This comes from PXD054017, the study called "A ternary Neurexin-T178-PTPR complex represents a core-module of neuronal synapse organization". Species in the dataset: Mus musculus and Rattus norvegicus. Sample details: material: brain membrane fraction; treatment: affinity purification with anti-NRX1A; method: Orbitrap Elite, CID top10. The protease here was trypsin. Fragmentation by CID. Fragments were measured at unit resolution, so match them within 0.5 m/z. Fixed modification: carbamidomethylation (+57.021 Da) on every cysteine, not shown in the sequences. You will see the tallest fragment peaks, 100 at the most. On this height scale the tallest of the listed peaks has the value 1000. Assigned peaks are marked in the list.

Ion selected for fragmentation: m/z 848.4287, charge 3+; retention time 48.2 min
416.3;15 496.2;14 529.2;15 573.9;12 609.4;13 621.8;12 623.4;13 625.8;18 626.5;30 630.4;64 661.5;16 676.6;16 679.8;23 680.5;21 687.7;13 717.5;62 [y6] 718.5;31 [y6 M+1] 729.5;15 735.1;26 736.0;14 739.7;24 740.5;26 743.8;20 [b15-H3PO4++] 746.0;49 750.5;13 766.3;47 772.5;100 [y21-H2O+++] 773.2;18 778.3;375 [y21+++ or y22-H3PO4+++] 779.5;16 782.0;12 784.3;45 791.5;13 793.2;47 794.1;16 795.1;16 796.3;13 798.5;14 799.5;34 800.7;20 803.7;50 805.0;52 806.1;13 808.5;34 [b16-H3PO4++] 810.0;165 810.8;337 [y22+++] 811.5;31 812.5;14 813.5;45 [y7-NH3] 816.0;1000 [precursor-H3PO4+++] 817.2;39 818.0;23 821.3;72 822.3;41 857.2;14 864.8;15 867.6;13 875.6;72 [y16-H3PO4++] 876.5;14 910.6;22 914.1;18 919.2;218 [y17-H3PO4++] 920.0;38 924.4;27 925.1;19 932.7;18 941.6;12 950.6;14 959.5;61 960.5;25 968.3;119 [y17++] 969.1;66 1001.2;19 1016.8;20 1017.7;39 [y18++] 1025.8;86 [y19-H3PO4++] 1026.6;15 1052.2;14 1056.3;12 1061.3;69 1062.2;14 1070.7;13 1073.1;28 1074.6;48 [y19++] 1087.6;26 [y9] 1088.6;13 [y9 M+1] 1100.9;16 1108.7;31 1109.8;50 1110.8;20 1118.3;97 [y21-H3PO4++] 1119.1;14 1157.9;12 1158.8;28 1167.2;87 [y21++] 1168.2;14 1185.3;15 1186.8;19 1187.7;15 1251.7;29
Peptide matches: {"IPNANVSGSHRGS[Phospho]VQELSTIQIR": "70%", "IPNANVSGS[Phospho]HRGSVQELSTIQIR": "25%"}
The fragments leave the site open.
Measured neutral mass: 2542.264 Da